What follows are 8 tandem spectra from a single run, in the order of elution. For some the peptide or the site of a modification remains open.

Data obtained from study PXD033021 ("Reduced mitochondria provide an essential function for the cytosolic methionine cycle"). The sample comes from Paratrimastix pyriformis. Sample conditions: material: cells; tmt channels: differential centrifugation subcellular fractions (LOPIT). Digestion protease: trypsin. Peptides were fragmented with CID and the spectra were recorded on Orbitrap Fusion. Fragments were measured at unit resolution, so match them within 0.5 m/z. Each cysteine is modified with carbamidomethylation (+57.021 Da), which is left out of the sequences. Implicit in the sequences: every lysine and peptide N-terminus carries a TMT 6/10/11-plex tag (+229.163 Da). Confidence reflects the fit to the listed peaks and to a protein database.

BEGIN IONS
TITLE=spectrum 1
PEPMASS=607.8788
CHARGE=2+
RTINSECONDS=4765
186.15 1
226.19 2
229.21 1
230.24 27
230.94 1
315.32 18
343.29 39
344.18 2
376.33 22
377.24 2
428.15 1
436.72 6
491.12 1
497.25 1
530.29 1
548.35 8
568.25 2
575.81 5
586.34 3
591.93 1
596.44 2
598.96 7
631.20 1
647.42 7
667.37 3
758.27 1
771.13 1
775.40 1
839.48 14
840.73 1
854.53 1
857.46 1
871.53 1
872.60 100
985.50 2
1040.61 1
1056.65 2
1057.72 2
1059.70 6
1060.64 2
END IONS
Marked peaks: y1 +K at 376.33, y3 +GD at 548.35, y4 +V at 647.42, y6 +PQ at 872.60, y6++ at 436.72, b1 +I at 343.29, b4 +PQV at 667.37, b6 +GD at 839.48, a1 at 315.32, parent-H2O++ at 598.96, y1 M+1 at 377.24
Candidate: IPQVGDK, 95%
Formula: C49[13C]8H97N11[15N]2O15 | Monoisotopic mass: 1213.7436 Da | Precursor mass error: -0.5 ppm | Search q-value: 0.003 | Precursor neutral mass: 1213.743 Da | Residues the ladder does not order: P2-Q3, G5-D6

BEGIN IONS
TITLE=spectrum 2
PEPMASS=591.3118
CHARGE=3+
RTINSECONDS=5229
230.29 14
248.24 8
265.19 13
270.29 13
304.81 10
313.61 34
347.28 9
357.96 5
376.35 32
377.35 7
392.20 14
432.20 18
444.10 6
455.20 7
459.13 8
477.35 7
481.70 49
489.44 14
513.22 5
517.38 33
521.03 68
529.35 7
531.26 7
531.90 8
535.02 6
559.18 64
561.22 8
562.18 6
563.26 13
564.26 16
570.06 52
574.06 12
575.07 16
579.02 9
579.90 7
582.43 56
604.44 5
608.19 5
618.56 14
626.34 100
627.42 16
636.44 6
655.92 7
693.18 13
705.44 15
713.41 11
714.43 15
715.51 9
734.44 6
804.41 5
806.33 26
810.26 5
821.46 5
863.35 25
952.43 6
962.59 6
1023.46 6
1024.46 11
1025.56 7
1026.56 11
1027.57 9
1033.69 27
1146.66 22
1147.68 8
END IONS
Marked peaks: no ion series assigned
Candidate: no peptide assigned
Precursor neutral mass: 1770.914 Da

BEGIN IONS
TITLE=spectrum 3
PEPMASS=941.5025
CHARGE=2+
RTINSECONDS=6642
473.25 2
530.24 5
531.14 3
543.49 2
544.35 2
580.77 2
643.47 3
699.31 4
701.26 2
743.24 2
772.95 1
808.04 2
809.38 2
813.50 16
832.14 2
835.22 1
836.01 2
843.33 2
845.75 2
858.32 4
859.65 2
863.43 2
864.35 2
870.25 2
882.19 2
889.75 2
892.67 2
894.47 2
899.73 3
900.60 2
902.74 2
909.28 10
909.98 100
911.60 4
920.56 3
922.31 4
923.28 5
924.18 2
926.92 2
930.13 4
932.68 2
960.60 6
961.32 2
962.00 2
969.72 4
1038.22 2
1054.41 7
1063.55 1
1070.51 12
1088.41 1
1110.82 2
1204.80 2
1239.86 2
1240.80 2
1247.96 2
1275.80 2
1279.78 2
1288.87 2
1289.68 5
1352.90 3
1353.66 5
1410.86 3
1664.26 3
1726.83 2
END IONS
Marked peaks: y2 +PK at 473.25, y3 +G at 530.24, y4 +L at 643.47, y6 +GL at 813.50, y7 +F at 960.60, b7 at 922.31, parent-H2O++ at 932.68
Candidate: CM[Oxidation]AAGADFGLLGPK, 90%
Formula: C77[13C]8H138N18[15N]2O23S2 | Monoisotopic mass: 1880.9894 Da | Precursor mass error: +0.5 ppm | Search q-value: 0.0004 | Precursor neutral mass: 1880.990 Da | Residues the ladder does not order: C1-D7, G9-L10, P13-K14

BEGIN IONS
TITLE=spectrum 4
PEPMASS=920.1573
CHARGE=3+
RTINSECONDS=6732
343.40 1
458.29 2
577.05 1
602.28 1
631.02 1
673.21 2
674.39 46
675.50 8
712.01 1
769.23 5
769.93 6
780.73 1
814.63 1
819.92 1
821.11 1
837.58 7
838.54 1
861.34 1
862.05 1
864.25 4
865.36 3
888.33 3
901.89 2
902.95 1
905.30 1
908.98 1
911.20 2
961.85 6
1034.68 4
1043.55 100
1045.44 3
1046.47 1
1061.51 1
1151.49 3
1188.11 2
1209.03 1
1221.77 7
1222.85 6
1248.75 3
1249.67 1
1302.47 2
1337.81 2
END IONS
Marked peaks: y7 at 837.58, y11 at 1221.77, y19++ at 1043.55, y21++ +TD at 1151.49, b4 at 674.39, b16++ at 961.85, b4 M+1 at 675.50, y7 M+1 at 838.54, y11 M+1 at 1222.85
Candidate: LDTDPAPTRPEDLAAEPQLNPLR, 90%
Formula: C117[13C]4H197N32[15N]O40 | Monoisotopic mass: 2757.4500 Da | Precursor mass error: +0.0 ppm | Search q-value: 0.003 | Precursor neutral mass: 2757.450 Da | Residues the ladder does not order: L1-D2, T3-D4, P5-D12, L13-E16, P17-R23

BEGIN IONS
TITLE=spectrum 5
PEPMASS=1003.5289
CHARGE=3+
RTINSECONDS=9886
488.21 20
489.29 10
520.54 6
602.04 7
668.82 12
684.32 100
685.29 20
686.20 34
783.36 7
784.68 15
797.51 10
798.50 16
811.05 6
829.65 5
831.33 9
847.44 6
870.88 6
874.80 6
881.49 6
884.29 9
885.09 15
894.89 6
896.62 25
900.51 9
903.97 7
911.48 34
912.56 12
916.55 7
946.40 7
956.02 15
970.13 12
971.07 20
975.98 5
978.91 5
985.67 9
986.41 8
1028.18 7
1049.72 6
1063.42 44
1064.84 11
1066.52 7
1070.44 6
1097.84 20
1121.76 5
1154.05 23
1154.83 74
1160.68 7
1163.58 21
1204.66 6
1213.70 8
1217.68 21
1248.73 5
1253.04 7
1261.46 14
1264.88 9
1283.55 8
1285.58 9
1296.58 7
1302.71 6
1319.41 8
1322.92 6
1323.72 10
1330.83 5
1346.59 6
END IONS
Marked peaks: y4 at 488.21, y6 +PV at 684.32, y7 +L at 797.51, y8 +S at 884.29, y10 +DA at 1070.44, y11 +F at 1217.68, y12 +L at 1330.83, y19++ at 1049.72, b5 at 686.20, b8 +PGA at 911.48, b16++ at 896.62, b17++ +F at 970.13, b19++ +DA at 1063.42, b23++ at 1261.46, b11-NH3 or b21++ at 1163.58, y6 M+1 at 685.29, b8 M+1 at 912.56
Candidate: ATLGNPGAPDGAQWLLFDASLPVPTDR, 90%
Formula: C133[13C]4H211N34[15N]O41 | Monoisotopic mass: 3007.5606 Da | Precursor mass error: +1.4 ppm | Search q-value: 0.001 | Precursor neutral mass: 3007.565 Da | Residues the ladder does not order: A1-N5, P6-A8, P9-L15, D18-A19, P22-V23, P24-R27

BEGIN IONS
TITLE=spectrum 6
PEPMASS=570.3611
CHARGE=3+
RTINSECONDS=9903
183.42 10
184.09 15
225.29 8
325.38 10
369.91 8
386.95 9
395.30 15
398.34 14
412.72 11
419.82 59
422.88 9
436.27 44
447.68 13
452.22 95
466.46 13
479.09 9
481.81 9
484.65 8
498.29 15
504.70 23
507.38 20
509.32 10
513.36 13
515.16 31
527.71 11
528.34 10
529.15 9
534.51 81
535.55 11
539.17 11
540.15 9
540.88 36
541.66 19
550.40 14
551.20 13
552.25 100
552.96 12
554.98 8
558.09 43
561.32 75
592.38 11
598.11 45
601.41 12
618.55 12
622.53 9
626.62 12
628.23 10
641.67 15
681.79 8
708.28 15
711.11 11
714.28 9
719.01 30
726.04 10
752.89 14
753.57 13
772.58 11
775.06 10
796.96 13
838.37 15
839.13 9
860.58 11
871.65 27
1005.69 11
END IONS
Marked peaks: y5 at 515.16, y6 +L at 628.23, y8 +PL at 838.37, y8++ at 419.82, b4 at 528.34, b7++ +PFV at 436.27, b8++ +P at 484.65, b10++ +LL at 598.11, y12++ or b11++ at 626.62
Candidate: LGGAPFVPLLGLGLR, 90%
Formula: C79[13C]4H138N19[15N]O18 | Monoisotopic mass: 1708.0603 Da | Precursor mass error: +0.7 ppm | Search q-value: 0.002 | Precursor neutral mass: 1708.061 Da | Residues the ladder does not order: L1-A4, P5-V7, G11-R15

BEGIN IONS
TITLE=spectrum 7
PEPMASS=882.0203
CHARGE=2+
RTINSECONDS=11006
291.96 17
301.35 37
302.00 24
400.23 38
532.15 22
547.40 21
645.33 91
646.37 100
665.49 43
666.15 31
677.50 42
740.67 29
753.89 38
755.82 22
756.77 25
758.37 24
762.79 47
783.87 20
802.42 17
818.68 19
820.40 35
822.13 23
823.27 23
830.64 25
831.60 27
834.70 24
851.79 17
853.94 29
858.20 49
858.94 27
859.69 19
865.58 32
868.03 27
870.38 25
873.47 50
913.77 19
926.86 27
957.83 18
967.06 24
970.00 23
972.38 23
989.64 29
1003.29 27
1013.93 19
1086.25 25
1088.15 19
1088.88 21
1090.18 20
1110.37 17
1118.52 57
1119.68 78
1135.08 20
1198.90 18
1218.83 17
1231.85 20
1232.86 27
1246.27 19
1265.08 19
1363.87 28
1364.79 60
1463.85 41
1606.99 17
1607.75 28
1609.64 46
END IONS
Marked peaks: y4 at 532.15, y5 +L at 645.33, y11 at 1363.87, b1 +A at 301.35, b2 +V at 400.23, b3 +F at 547.40, b7 at 989.64, b8 +E at 1118.52, b9 +L at 1231.85, parent-H2O++ at 873.47
Candidate: AVFESLLELPFLR, 65%
Precursor neutral mass: 1762.026 Da

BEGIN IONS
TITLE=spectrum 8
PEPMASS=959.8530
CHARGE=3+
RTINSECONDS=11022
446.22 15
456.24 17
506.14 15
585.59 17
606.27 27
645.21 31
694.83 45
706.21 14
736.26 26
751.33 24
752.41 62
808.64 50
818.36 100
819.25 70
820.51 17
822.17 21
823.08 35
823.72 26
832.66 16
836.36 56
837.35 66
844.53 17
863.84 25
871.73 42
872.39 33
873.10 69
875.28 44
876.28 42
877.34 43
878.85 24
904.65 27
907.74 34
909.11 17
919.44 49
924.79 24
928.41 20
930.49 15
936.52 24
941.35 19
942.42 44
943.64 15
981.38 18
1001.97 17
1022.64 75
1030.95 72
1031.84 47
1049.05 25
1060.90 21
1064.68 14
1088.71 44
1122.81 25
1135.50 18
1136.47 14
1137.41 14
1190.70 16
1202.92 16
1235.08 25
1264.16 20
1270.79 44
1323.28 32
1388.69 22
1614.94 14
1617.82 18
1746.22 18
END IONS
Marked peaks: y7 at 818.36, y8 +G at 875.28, y9 +M[Oxidation] at 1022.64, y10 +L at 1135.50, y16++ at 844.53, b3 +TFQ at 606.27, b9 at 1190.70, b11 +VV at 1388.69, b12++ +L at 751.33, b13 +L at 1614.94, b14++ +G at 836.36, b15++ +A at 871.73, b16++ +L at 928.41, b17++ +M[Oxidation] at 1001.97, b18++ +G at 1030.95, b22++ at 1235.08, b16-H2O++ at 919.44
Candidate: TFQEGTSPLVVLLGALM[Oxidation]GPPNTSFR, 90%
Formula: C127[13C]4H210N31[15N]O38S | Monoisotopic mass: 2876.5309 Da | Precursor mass error: +2.2 ppm | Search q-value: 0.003 | Precursor neutral mass: 2876.537 Da | Residues the ladder does not order: T1-Q3, E4-L9, P19-T22, S23-R25